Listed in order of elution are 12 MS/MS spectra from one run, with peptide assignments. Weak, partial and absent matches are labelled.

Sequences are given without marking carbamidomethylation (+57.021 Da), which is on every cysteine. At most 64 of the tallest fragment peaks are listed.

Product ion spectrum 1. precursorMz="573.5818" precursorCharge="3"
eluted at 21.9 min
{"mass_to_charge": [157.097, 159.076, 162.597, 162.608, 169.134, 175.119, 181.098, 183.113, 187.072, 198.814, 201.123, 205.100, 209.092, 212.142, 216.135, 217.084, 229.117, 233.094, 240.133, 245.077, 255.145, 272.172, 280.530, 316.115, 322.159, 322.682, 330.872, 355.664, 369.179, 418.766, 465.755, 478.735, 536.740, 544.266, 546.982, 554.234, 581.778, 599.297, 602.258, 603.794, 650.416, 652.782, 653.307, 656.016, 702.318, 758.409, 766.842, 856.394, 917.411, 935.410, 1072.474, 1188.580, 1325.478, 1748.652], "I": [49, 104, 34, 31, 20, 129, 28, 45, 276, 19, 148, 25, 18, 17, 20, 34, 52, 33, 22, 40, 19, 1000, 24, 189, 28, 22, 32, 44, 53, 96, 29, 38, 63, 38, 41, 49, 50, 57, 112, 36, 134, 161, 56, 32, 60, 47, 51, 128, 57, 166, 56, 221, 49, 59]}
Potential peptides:
1. ADEVTMSESSKTT[+79.9663]PR: 0.85
2. ADEVTMSESSKT[+79.9663]TPR: 0.10
Matched intensity: 64%; Measured neutral mass: 1717.724 Da; Residues whose order the peaks leave open: A1-D2, S7-E8, S9-K11, T12-T13
Annotation, assuming the first: a2 159.08; y1 175.12; VT-H2O internal 183.11; b2 187.07; VT internal 201.12; TM-CO internal 205.10; SK internal 216.14; SE internal 217.08; EV internal 229.12; TM internal 233.09; DE internal 245.08; y2-NH3 255.15; y2 272.17; b3 316.12; y9 2+ 536.74; y4 554.23; y10 2+ 602.26; y11-H3PO4 2+ 603.79; y11 2+ 652.78; y12 2+ 702.32; y13 2+ 766.84; y7 856.39; y9 1072.47

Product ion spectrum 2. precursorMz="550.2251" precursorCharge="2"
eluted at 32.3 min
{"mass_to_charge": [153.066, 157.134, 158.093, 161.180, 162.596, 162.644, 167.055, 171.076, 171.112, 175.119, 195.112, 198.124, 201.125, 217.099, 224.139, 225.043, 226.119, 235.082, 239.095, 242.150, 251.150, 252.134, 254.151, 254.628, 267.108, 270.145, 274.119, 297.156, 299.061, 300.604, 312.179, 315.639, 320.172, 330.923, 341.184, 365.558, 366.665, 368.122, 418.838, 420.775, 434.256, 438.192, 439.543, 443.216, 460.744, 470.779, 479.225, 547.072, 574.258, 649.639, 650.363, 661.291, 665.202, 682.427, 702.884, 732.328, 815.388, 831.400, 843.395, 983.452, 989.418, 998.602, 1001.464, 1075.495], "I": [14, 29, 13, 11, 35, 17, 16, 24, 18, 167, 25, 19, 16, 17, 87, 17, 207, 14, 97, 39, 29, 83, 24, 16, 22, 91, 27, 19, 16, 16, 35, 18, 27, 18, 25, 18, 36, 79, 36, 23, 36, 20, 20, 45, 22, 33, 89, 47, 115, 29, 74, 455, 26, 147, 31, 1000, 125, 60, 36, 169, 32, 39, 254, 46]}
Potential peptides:
1. S[+79.9663]TVASMMHR: 0.65
2. ST[+79.9663]VASMMHR: 0.30
Measured neutral mass: 1098.436 Da
Annotation, assuming the first: y1-NH3 158.09; b2-H3PO4 171.08; VA internal 171.11; y1 175.12; TV internal 201.13; b3-H3PO4 270.15; y2 312.18; b4-H3PO4 341.18; y6 2+ 366.67; b3 368.12; y3 443.22; y4 574.26; y5 661.29; y6 732.33; y7 831.40

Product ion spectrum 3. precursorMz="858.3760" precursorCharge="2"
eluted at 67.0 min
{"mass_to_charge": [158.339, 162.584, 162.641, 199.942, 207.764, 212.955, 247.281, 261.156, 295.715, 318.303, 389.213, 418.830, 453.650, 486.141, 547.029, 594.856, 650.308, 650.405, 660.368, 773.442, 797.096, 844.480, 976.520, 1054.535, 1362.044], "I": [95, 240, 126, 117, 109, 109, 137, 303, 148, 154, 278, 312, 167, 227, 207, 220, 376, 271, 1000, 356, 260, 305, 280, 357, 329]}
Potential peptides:
1. TDGSQS[+79.9663]DTALGTLGAGGK: 0.55
2. TDGS[+79.9663]QSDTALGTLGAGGK: 0.20
3. T[+79.9663]DGSQSDTALGTLGAGGK: 0.10
Measured neutral mass: 1714.737 Da
Annotation, assuming the first: y3 261.16; y5 389.21; y8 660.37; y9 773.44; y10 844.48

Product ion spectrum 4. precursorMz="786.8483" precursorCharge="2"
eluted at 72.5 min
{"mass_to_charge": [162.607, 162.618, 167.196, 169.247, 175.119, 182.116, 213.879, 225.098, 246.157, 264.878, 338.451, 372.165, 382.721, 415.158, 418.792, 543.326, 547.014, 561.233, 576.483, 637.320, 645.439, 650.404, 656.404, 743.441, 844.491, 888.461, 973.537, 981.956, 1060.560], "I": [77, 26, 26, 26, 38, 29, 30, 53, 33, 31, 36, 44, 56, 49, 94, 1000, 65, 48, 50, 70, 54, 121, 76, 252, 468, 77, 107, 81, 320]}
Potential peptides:
1. SNS[+79.9663]GSSETSLPSLAR: 0.45
2. SNSGS[+79.9663]SETSLPSLAR: 0.45
3. S[+79.9663]NSGSSETSLPSLAR: 0.05
Measured neutral mass: 1571.682 Da
Annotation, assuming the first: y1 175.12; y2 246.16; b5-H3PO4 415.16; y5 543.33; y13-H3PO4 2+ 637.32; y6 656.40; y7 743.44; y8 844.49; y9 973.54; y10 1060.56

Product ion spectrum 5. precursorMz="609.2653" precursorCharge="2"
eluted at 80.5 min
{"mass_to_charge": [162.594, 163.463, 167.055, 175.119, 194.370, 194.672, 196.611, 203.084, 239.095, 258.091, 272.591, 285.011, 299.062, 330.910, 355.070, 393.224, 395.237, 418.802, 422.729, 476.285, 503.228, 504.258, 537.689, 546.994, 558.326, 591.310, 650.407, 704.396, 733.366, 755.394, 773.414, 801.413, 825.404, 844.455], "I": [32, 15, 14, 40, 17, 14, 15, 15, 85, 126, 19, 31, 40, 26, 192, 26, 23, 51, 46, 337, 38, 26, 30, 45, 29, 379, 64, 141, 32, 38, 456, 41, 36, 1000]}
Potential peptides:
1. GSMAS[+79.9663]LDSTLR: 0.99
Matched intensity: 72%; Measured neutral mass: 1216.516 Da; Residues whose order the peaks leave open: G1-S5, S8-L10
Annotation: y1 175.12; MA internal 203.08; b3-H2O 258.09; y8-H3PO4 2+ 422.73; y4 476.29; y5 591.31; y6 704.40; y7-H3PO4 773.41; y8-H3PO4 844.46

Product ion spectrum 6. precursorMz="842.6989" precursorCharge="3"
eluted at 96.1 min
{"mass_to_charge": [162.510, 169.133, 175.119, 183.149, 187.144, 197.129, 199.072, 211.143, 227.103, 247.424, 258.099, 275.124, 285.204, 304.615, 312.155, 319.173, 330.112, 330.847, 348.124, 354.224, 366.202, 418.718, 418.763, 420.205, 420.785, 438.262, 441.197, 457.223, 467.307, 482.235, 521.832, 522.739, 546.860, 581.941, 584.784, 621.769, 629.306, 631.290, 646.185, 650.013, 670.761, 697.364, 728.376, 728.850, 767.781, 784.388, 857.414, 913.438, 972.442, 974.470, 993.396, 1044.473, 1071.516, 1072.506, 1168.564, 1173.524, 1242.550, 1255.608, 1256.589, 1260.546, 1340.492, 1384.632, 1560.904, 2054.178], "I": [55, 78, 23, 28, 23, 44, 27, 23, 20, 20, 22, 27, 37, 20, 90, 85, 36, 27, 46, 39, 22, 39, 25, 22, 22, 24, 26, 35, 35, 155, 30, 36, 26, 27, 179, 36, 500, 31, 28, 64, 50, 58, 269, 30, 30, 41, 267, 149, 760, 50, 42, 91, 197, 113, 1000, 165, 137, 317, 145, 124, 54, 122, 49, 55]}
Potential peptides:
1. RKS[+79.9663]IDDSEMESPVDEVFYSGR: 0.95
Matched intensity: 80%; Measured neutral mass: 2525.075 Da; Residues whose order the peaks leave open: R1-K2, S3-M9, S19-G20
Annotation: PV-CO internal 169.13; y1 175.12; PV internal 197.13; b2 285.20; PVD internal 312.16; y3 319.17; SEM-H2O internal 330.11; SEM internal 348.12; b3-H3PO4 354.22; y7-H2O 2+ 420.21; PVDE internal 441.20; b8-H3PO4 2+ 457.22; b4-H3PO4 467.31; y4 482.24; b9-H3PO4 2+ 522.74; y10 2+ 584.78; y5 629.31; b11-H2O 2+ 670.76; b6-H3PO4 697.36; y6 728.38; b13-H3PO4 2+ 728.85; b7-H3PO4 784.39; y7 857.41; b8-H3PO4 913.44; y8 972.44; b8-H2O 993.40; b9-H3PO4 1044.47; y9 1071.52; y10 1168.56; b10-H3PO4 1173.52; y11 1255.61; b11-H3PO4 1260.55; y12 1384.63

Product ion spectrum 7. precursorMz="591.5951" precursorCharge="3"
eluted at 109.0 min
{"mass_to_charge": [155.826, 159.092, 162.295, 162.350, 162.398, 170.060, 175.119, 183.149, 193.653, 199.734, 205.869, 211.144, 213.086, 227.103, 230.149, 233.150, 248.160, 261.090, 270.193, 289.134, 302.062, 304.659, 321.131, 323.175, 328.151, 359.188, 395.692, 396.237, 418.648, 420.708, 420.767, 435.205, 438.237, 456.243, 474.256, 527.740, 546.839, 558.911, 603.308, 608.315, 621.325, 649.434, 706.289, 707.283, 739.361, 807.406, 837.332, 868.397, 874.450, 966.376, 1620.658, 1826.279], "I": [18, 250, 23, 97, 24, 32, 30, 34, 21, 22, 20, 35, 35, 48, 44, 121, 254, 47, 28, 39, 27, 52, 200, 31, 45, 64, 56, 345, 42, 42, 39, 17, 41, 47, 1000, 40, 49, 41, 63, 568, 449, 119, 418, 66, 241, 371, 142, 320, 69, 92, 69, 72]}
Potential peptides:
1. RLGS[+79.9663]PDMEWFPETK: 0.99
Matched intensity: 78%; Measured neutral mass: 1771.763 Da; Residues whose order the peaks leave open: R1-L2, G3-D6, P11-E12, T13-K14
Annotation: immonium W 159.09; PD internal 213.09; PE internal 227.10; y2-H2O 230.15; y2 248.16; ME internal 261.09; b2 270.19; b6-H3PO4 2+ 304.66; PET internal 328.15; y3-H2O 359.19; y6-NH3 2+ 395.69; b4-H3PO4 396.24; y4-H2O 456.24; y4 474.26; b9-H3PO4 2+ 527.74; y5-H2O 603.31; b6-H3PO4 608.32; y5 621.33; b6 706.29; b7-H3PO4 739.36; y6 807.41; b7 837.33; b8-H3PO4 868.40; b8 966.38

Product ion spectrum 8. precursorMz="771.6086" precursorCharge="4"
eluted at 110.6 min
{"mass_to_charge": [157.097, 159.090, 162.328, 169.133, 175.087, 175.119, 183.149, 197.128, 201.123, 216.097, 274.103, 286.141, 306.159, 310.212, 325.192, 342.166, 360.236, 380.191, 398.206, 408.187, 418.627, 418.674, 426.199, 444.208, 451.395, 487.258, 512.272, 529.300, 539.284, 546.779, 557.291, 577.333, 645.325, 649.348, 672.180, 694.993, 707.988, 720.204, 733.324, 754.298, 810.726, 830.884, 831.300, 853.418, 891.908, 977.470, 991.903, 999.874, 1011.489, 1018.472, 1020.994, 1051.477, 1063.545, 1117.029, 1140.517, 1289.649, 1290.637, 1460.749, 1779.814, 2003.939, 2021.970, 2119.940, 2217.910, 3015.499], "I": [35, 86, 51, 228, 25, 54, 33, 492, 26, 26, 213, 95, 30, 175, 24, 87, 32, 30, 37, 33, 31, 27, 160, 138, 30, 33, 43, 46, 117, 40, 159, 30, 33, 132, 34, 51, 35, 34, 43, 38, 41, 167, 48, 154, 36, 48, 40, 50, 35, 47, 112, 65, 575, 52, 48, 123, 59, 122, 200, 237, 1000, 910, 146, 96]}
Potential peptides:
1. TGDLGIPVIPEDRS[+79.9663]PS[+79.9663]PEPIYNSEGKR: 0.90
Matched intensity: 43%; Measured neutral mass: 3082.405 Da; Residues whose order the peaks leave open: T1-D3, L4-G5, P7-I9, P10-S16, P19-I20, Y21-E24, G25-K26
Annotation: y1 175.12; b3 274.10; GDL internal 286.14; IPV internal 310.21; y3 360.24; y10 3+ 398.21; b5-H2O 426.20; b5 444.21; a6 529.30; b6-H2O 539.28; b6 557.29; y11 2+ 645.33; y7 853.42; y9 1063.55; y19-H3PO4 2+ 1117.03; y11 1289.65; y18-H3PO4 2119.94; y18 2217.91

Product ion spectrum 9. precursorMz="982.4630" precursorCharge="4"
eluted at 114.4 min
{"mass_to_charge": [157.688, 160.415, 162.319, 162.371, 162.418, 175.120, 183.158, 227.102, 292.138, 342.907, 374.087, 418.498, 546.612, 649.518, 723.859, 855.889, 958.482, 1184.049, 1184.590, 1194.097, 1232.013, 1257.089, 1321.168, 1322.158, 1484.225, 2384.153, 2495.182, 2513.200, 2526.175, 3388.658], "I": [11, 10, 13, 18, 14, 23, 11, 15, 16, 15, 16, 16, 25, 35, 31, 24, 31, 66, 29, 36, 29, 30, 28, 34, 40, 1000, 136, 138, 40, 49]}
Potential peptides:
1. SQS[+79.9663]PTHTAAPEVKEPTEDELRNQIQNWQTQLDR: 0.30
2. S[+79.9663]QSPTHTAAPEVKEPTEDELRNQIQNWQTQLDR: 0.20
Measured neutral mass: 3925.823 Da
Annotation, assuming the first: y1 175.12; PE internal 227.10; b21-NH3 2+ 1184.05; y20 2+ 1257.09; y21 2+ 1321.17; y19 2384.15; y20-H2O 2495.18; y20 2513.20

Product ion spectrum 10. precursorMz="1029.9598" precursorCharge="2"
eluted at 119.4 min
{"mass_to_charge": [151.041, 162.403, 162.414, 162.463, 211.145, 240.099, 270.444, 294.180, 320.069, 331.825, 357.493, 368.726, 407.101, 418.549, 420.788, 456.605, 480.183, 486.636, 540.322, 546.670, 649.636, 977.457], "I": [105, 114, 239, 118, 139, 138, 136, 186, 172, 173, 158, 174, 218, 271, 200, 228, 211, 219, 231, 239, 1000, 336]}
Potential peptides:
1. [-17.0265]-QQGNS[+79.9663]VSSPKDNVDVFFK: 0.25
2. [-17.0265]-QQGNSVSS[+79.9663]PKDNVDVFFK: 0.25
3. [-17.0265]-QQGNSVS[+79.9663]SPKDNVDVFFK: 0.10
Measured neutral mass: 2057.905 Da
Annotation, assuming the first: b2 240.10; y2 294.18; b5-H3PO4 480.18; y4 540.32

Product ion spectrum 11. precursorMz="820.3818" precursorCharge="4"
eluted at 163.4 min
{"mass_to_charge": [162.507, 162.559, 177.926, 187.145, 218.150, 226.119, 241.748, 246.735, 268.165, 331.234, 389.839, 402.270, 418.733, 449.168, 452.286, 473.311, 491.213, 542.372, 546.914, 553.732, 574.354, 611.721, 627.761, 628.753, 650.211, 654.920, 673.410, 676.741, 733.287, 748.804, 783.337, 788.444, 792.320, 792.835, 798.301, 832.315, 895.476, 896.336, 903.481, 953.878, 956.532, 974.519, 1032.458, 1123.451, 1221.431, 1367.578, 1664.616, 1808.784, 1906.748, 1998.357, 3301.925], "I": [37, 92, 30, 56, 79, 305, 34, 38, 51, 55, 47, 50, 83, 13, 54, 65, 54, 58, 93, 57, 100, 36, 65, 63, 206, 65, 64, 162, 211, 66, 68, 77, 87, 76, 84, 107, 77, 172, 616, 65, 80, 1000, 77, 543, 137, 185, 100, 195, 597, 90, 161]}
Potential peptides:
1. HSHM[+15.9949]SSSGS[+79.9663]INMLESPQLATLADDVTAALAK: 0.20
2. HSHM[+15.9949]S[+79.9663]SSGSINMLESPQLATLADDVTAALAK: 0.20
3. HSHM[+15.9949]SS[+79.9663]SGSINMLESPQLATLADDVTAALAK: 0.20
4. HSHM[+15.9949]SSS[+79.9663]GSINMLESPQLATLADDVTAALAK: 0.20
Measured neutral mass: 3277.498 Da
Annotation, assuming the first: y2 218.15; PQ internal 226.12; y3 331.23; y4 402.27; y5 473.31; y6 574.35; b12-H3PO4 2+ 627.76; b12 2+ 676.74; b13 2+ 733.29; y8 788.44; b15-H3PO4 2+ 792.32; b15-H2O 2+ 832.32; b9-H3PO4 896.34; y9 903.48; b17 2+ 953.88; y10 974.52; b11-H3PO4 1123.45; b11 1221.43; b13-H3PO4 1367.58; b15-NH3 1664.62; b17-H3PO4 1808.78; b17 1906.75

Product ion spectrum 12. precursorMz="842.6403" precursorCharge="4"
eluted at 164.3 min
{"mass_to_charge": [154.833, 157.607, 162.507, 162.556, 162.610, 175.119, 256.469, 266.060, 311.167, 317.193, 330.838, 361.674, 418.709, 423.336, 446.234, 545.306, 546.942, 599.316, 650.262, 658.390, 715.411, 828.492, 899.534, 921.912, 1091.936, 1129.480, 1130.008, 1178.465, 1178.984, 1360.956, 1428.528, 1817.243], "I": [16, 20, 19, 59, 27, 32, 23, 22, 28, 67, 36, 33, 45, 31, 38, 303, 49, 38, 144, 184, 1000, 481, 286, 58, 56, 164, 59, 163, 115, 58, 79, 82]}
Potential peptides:
1. VRLDDDS[+79.9663]DEDGMKGEVQEGAELAIGLVEAAR: 0.90
Matched intensity: 72%; Measured neutral mass: 3366.532 Da; Residues whose order the peaks leave open: V1-D5, D6-E21
Annotation: y1 175.12; y3 317.19; y4 446.23; y5 545.31; b5 599.32; y6 658.39; y7 715.41; y8 828.49; y9 899.53; b21-H3PO4 2+ 1129.48; b21 2+ 1178.47

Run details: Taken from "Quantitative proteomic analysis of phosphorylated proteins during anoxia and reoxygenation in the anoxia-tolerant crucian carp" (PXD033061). The sample is from Carassius carassius. Sample conditions: material: brain; extract: phosphopeptides (TiO2 enrichment). The enzyme used for digestion was trypsin. Analysis was carried out on Q Exactive.